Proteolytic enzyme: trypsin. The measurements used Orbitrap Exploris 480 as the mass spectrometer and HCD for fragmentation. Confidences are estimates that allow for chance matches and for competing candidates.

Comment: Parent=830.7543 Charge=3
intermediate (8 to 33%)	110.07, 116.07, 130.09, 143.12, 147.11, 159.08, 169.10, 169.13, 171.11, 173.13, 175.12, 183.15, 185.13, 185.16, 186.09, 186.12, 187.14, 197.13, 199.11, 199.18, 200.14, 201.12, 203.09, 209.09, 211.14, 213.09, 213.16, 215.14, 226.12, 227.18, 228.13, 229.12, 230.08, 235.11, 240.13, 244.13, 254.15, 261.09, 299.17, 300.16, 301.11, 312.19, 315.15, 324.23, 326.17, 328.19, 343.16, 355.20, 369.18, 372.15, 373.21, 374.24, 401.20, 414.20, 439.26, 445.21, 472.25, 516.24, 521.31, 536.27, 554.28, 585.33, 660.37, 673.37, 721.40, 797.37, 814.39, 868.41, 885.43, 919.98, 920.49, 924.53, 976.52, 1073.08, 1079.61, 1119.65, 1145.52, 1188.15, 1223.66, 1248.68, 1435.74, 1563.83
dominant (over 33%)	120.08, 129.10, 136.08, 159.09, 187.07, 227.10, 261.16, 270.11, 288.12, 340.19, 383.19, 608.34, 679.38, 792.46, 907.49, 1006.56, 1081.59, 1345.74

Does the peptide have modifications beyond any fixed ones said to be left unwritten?
None.

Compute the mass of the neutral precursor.
Take the m/z, subtract 1.00728, multiply what remains by 3, and you get 2489.241 Da.

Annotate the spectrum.
y1 = 147.11 | y2 = 261.16 | y3 = 374.24 | y4 = 521.31 | y5 = 608.34 | y6 = 679.38 | y7 = 792.46 | y8 = 907.49 | y9 = 1006.56 | y10 = 1119.65 | y11 = 1248.68 | y12 = 1345.74 | y12++ = 673.37 | b2 = 187.07 | b3 = 288.12 | b4 = 401.20 | b8 = 814.39 | b9 = 885.43 | b11 = 1145.52 | y1-H2O = 129.10 | y1-NH3 = 130.09 | y2-NH3 = 244.13 | b3-H2O = 270.11 | b4-H2O = 383.19 | b8-NH3 = 797.37 | b9-NH3 = 868.41 | a2 = 159.08 | a4 = 373.21 | internal LA = 185.13 | internal IV-CO = 185.16 | internal NA = 186.09 | internal TI-CO = 187.14 | internal TI-H2O = 197.13 | internal EP-CO = 199.11 | internal II-CO = 199.18 | internal LN-CO = 200.14 | internal ID-CO = 201.12 | internal AM = 203.09 | internal EP-H2O = 209.09 | internal IV = 213.16 | internal TI = 215.14 | internal EP = 227.10 | internal II = 227.18 | internal LN = 228.13 | internal ID = 229.12 | internal DN = 230.08 | internal SF = 235.11 | internal ME = 261.09 | internal DLA = 300.16 | internal DNA = 301.11 | internal IVD = 328.19 | internal PEI = 340.19 | internal IDN = 343.16 | internal DNAA = 372.15 | internal IDNA = 414.20 | internal PEIV = 439.26 | internal PEIVD = 554.28 | immonium F = 120.08

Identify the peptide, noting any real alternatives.
GETIIDNAAMEPEIVDLASFLNK (very strong)

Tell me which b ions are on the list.
b2, b3, b4, b8, b9 and b11.

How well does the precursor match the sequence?
The calculated m/z comes out at 830.7526, for an error of +2.1 ppm.